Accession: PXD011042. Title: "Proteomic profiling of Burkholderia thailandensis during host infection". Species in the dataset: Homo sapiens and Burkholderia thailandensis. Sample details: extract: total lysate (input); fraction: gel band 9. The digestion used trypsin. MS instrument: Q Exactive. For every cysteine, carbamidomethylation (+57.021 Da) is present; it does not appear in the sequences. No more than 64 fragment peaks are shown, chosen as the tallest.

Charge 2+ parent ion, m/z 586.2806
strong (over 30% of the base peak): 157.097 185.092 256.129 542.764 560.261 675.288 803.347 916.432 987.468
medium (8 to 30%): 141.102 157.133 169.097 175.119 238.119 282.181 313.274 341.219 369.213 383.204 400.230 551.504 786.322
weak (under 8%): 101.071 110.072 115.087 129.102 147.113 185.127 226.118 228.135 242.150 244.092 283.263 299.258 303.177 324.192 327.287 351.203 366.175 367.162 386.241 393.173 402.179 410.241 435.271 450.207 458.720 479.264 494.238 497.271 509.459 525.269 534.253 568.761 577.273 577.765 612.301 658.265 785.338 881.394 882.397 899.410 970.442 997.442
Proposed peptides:
#1 SPALQDCPQR (confidence 0.99)
PTMs: only the fixed ones
Formula: C47H78N16O17S
Intensity explained: 94%
Backbone bonds with an ion: 9 of 9
Source protein: Small ribosomal subunit protein uS12 (rpsL, Q2SU22)
Protein positions: 21-30
Precursor neutral mass: 1170.547 Da
Order taken from the database: none
Interpreted peaks: immonium Q (101.071), internal-PA-CO (141.102), a(2) (157.097), internal-AL-CO (157.133), internal-PA (169.097), y(1) (175.119), b(2) (185.092), internal-AL (185.127), internal-PQ (226.118), a(3) (228.135), b(3)-H2O (238.119), internal-LQ (242.150), internal-QD (244.092), b(3) (256.129), internal-PAL (282.181), y(2) (303.177), a(4) (341.219), b(4)-H2O (351.203), b(4) (369.213), y(3)-NH3 (383.204), y(6)-H2O++ (393.173), y(3) (400.230), y(6)++ (402.179), internal-PALQ (410.241), y(7)-NH3++ (450.207), y(7)++ (458.720), b(5)-H2O (479.264), y(8)++ (494.238), b(5) (497.271), internal-PALQD (525.269), y(9)-NH3++ (534.253), y(9)++ (542.764), y(4) (560.261), prec-H2O++ (577.273), prec-NH3++ (577.765), b(6) (612.301), y(5)-NH3 (658.265), y(5) (675.288), y(6)-H2O (785.338), y(6)-NH3 (786.322), y(6) (803.347), y(7)-NH3 (899.410), y(7) (916.432), y(8)-NH3 (970.442), y(8) (987.468), b(9) (997.442)